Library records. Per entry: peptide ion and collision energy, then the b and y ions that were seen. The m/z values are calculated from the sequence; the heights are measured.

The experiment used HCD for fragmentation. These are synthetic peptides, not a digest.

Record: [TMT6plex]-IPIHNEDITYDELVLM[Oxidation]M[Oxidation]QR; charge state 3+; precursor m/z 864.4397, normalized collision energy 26
175.119 [5](y1) 343.254 [6](b1)
402.750 [15](b5(2+)) 450.213 [15](y3)
467.271 [16](b6(2+)) 524.785 [53](b7(2+))
581.327 [52](b8(2+)) 597.248 [28](y4)
631.851 [35](b9(2+)) 690.450 [5](b4)
710.332 [48](y5) 713.382 [6](b10(2+))
770.896 [41](b11(2+)) 809.401 [33](y6)
835.417 [89](b12(2+)) 891.959 [100](b13(2+))
922.485 [8](y7) 941.493 [73](b14(2+))
998.035 [32](b15(2+)) 1051.527 [16](y8)
1071.553 [8](b16(2+)) 1166.554 [24](y9)
1329.618 [23](y10) 1430.665 [24](y11)
1543.750 [5](y12)

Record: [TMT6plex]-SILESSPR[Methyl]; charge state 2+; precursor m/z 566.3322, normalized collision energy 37
189.135 [87](y1) 286.187 [45](y2)
317.202 [100](b1) 430.286 [80](b2)
460.251 [80](y4) 543.370 [69](b3)
672.413 [76](b4) 702.378 [29](y6)
759.445 [35](b5) 815.462 [27](y7)
846.477 [35](b6)

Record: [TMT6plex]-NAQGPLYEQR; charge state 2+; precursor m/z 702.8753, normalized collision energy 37
175.119 [56](y1) 303.178 [98](y2)
344.213 [64](b1) 415.250 [50](b2)
432.220 [10](y3) 543.309 [68](b3)
595.283 [14](y4) 600.330 [100](b4)
697.383 [12](b5) 708.367 [4](y5)
805.420 [26](y6) 810.467 [92](b6)
862.442 [56](y7) 973.530 [40](b7)
990.500 [24](y8) 1061.537 [46](y9)
1102.573 [40](b8)

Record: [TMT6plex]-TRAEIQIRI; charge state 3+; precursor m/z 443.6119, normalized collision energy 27
132.102 [15](y1) 244.163 [15](b2(2+))
279.682 [5](b3(2+)) 288.203 [10](y2)
321.719 [5](y5(2+)) 344.203 [70](b4(2+))
400.745 [15](b5(2+)) 401.287 [25](y3)
464.774 [100](b6(2+)) 521.316 [50](b7(2+))
529.346 [65](y4) 642.430 [35](y5)
771.472 [5](y6) 842.509 [10](y7)

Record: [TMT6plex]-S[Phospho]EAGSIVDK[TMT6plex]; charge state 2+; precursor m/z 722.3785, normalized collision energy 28
376.276 [100](y1) 397.169 [25](b1)
491.303 [21](y2) 526.211 [10](b2)
590.371 [24](y3) 597.248 [18](b3)
654.270 [9](b4) 703.455 [13](y4)
741.302 [2](b5) 790.487 [9](y5)
847.509 [20](y6) 854.386 [3](b6)
918.546 [16](y7) 953.454 [6](b7)
1047.588 [14](y8) 1068.481 [22](b8)